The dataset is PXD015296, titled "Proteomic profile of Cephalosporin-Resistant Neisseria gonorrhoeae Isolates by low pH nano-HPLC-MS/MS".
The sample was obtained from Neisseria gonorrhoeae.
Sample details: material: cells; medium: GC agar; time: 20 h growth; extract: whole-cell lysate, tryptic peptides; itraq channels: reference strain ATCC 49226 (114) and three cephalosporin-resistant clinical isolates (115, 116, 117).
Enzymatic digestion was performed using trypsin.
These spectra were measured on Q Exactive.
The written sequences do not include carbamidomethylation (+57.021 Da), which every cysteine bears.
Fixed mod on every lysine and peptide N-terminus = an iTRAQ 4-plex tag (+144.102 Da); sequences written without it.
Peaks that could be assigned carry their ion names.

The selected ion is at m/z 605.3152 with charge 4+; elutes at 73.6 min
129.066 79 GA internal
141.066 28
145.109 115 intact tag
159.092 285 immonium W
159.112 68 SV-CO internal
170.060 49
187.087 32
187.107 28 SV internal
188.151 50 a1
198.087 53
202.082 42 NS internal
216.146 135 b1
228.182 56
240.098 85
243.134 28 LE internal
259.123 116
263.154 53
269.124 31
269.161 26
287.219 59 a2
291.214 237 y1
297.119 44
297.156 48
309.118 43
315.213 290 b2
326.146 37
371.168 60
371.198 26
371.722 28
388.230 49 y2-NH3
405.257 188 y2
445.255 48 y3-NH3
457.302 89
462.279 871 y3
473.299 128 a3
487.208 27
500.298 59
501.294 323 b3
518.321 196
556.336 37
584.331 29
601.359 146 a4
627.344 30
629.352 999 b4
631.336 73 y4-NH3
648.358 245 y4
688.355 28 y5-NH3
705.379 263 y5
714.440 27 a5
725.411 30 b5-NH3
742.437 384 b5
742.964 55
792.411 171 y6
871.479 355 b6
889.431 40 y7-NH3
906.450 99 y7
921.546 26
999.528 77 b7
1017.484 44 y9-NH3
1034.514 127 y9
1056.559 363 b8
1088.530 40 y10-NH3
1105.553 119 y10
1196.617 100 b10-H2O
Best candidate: AVWQLEQGASVAGANSGWGNK
Probability correct: 0.99
Precursor error: -0.6 ppm
Cleavages seen: 17 of 20
Observed mass: 2417.232 Da